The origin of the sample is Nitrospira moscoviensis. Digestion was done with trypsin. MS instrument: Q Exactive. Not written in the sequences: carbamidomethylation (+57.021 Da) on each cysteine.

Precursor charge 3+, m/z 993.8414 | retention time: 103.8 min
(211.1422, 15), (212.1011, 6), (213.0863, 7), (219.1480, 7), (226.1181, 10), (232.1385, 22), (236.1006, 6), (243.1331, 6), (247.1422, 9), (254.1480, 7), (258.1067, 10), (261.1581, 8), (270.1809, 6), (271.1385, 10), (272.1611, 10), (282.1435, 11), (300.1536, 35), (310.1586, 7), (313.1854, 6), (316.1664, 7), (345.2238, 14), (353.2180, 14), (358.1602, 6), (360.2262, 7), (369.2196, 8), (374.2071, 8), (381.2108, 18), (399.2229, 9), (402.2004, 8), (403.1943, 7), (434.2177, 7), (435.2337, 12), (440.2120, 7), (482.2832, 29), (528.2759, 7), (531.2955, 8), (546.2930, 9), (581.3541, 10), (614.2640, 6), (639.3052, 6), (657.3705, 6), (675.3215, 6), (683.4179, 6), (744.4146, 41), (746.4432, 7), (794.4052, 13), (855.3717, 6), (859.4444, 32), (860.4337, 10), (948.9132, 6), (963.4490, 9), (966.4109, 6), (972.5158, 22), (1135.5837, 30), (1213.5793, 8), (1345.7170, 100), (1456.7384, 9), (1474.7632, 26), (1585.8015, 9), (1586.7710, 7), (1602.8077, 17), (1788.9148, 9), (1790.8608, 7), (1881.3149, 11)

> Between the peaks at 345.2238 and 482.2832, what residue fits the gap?
It works out to 137.0594, which fits histidine (H) (residue mass 137.0589).

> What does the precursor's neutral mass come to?
With 1.00728 as the proton mass, (m/z − 1.00728) × 3 = 2978.502 Da.

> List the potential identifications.
EGIVFLGNVFDSVQEPIYIDYVHLGR
Assignment confidence: 99%

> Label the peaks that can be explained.
211.1422 internal PI, 219.1480 internal VF-CO, 232.1385 y2, 247.1422 internal VF, 258.1067 internal QE, 261.1581 internal FL, 270.1809 internal GIV, 271.1385 internal GNV, 272.1611 a3, 282.1435 b3-H2O, 300.1536 b3, 345.2238 y3, 360.2262 internal IVF, 374.2071 internal PIY, 381.2108 b4-H2O, 399.2229 b4, 482.2832 y4, 528.2759 b5-H2O, 546.2930 b5, 581.3541 y5, 744.4146 y6, 859.4444 y7, 972.5158 y8, 1135.5837 y9, 1345.7170 y11, 1456.7384 y12-H2O, 1474.7632 y12, 1585.8015 y13-NH3, 1602.8077 y13, 1788.9148 y15

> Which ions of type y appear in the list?
y2, y3, y4, y5, y6, y7, y8, y9, y11, y12, y13 and y15.

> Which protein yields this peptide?
SGNH hydrolase-type esterase domain-containing protein (NITMOv2_0347, A0A0K2G773), residues 340 to 365.